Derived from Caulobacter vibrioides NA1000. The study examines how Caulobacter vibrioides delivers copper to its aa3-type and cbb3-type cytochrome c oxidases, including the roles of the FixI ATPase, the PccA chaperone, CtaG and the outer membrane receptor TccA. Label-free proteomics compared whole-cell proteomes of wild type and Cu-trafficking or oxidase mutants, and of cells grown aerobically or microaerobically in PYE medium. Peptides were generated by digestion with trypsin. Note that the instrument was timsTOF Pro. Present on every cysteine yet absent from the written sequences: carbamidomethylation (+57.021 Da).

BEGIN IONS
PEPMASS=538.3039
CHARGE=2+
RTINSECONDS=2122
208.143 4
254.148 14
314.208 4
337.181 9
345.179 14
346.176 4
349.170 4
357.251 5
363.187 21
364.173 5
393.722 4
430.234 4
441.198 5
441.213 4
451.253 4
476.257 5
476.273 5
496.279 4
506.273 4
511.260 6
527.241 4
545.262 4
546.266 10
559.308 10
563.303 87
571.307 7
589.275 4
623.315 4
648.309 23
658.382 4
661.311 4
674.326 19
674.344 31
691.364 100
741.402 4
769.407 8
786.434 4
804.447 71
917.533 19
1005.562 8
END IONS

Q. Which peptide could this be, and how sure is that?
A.
1. ASLLQSIESK 99%

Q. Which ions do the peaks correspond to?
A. {"b3-H2O": 254.148, "internal SLL": 314.208, "y6-H2O^2+": 337.181, "y3-H2O": 345.179, "y3": 363.187, "y7-H2O^2+": 393.722, "y4": 476.273, "b5-NH3": 496.279, "y5": 563.303, "y6-NH3": 674.344, "y6": 691.364, "y7-H2O": 786.434, "y7": 804.447, "y8": 917.533}

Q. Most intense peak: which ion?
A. The m/z 691.364 peak is y6, meaning the last 6 residues (QSIESK), charge 1+.

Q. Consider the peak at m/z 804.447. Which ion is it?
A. Peak m/z 804.447 -> y7: the last 7 residues (LQSIESK), charge 1+.